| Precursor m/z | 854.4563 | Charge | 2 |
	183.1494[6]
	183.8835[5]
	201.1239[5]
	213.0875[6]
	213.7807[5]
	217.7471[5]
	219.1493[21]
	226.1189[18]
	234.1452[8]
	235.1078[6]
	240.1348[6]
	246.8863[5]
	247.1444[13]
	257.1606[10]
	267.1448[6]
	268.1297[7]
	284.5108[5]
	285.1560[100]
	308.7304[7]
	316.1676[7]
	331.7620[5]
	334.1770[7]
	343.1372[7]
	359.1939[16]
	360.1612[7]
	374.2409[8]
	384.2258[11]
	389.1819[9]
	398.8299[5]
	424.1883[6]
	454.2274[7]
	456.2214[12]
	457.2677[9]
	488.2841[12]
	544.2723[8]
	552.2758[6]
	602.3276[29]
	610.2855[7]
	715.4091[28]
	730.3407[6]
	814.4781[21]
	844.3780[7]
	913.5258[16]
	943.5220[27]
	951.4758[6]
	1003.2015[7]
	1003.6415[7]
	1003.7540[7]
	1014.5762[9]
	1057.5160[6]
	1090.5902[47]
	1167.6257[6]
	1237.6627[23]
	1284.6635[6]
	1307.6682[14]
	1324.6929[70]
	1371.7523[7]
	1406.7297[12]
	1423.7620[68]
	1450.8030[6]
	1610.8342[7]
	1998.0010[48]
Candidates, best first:
1. NGIVSFFEVLNNNIK, probability 99%
Mods: none; Share of listed intensity explained: 62%; Bonds covered: 10 of 14; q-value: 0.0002; From protein: Nucleolar pre-ribosomal-associated protein 1 (URB1, P34241); Position in protein: 1680-1694; Protein's organism: Saccharomyces cerevisiae; Residues whose order the peaks leave open: N1-I3, N13-K15
Explained peaks: 374.24 y3 | 488.28 y4 | 602.33 y5 | 715.41 y6 | 814.48 y7 | 943.52 y8 | 1090.59 y9 | 1237.66 y10 | 1324.69 y11 | 1423.76 y12 | 285.16 b3 | 384.23 b4 | 1307.67 y11-NH3 | 1406.73 y12-NH3 | 267.14 b3-H2O | 268.13 b3-NH3 | 454.23 b5-NH3 | 257.16 a3 | 235.11 internal SF | 316.17 internal VSF-H2O | 334.18 internal VSF | 343.14 internal NNN | 424.19 internal FFE | 456.22 internal LNNN

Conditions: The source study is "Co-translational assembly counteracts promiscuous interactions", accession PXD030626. Species of origin: Saccharomyces cerevisiae. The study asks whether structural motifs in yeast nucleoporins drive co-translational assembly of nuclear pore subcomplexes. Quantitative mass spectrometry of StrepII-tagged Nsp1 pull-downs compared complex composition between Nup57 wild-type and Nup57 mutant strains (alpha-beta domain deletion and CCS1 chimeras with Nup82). Recorded for this sample: material: affinity pull-down eluate. Peptides were generated by digestion with trypsin. Tandem mass spectra were obtained on Orbitrap Fusion Lumos. Fragments with a clear isotope pattern were recalculated as singly charged ions.